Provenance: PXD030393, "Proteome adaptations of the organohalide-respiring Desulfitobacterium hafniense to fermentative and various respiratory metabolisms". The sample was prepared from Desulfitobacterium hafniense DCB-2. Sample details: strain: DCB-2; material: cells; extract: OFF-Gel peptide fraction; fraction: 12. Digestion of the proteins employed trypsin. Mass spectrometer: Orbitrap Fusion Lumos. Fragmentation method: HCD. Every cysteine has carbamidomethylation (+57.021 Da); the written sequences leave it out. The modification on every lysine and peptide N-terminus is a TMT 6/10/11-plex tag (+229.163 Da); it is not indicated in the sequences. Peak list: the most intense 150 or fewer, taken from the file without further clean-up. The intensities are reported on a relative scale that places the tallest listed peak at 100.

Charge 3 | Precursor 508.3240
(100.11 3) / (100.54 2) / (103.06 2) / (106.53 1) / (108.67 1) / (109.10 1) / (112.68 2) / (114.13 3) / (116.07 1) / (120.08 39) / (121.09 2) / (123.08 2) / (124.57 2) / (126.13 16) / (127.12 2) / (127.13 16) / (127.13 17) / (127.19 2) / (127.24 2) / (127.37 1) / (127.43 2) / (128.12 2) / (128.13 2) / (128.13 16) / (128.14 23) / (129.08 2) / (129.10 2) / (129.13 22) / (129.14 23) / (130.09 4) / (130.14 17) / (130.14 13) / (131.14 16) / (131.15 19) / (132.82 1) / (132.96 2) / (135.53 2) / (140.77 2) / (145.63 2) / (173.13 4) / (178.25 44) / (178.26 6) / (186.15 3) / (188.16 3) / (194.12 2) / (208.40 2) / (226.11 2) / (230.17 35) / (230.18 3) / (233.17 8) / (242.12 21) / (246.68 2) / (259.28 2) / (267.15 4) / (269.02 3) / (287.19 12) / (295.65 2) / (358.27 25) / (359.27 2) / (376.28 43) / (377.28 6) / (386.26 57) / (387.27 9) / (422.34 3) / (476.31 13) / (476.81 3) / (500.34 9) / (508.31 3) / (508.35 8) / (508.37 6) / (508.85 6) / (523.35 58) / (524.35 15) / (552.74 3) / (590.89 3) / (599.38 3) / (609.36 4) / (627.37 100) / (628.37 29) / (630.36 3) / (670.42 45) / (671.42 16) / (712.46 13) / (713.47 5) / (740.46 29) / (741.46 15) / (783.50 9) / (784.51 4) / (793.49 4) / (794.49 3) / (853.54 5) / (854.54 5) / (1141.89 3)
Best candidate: GVP(ox)QILFFK
Confidence: more likely than not, 75%
Also possible: nothing close
Fragment ions:
immonium F 120.08
immonium F M+1 121.09
reporter ion 126.13
reporter ion 127.12
reporter ion 127.13
reporter ion 127.13
reporter ion 128.13
reporter ion 128.13
reporter ion 128.14
reporter ion 129.13
reporter ion 129.14
reporter ion 130.14
reporter ion 130.14
reporter ion 131.14
reporter ion 131.15
tag ion 230.17
int(P(ox)Q) 242.12
b1 287.19
a2 358.27
a2 M+1 359.27
y1 376.28
y1 M+1 377.28
b2 386.26
b2 M+1 387.27
y2 523.35
y2 M+1 524.35
a4 599.38
b4-H2O 609.36
b4 627.37
b4 M+1 628.37
y3 670.42
y3 M+1 671.42
a5 712.46
a5 M+1 713.47
b5 740.46
b5 M+1 741.46
y4 783.50
y4 M+1 784.51
b6 853.54
b6 M+1 854.54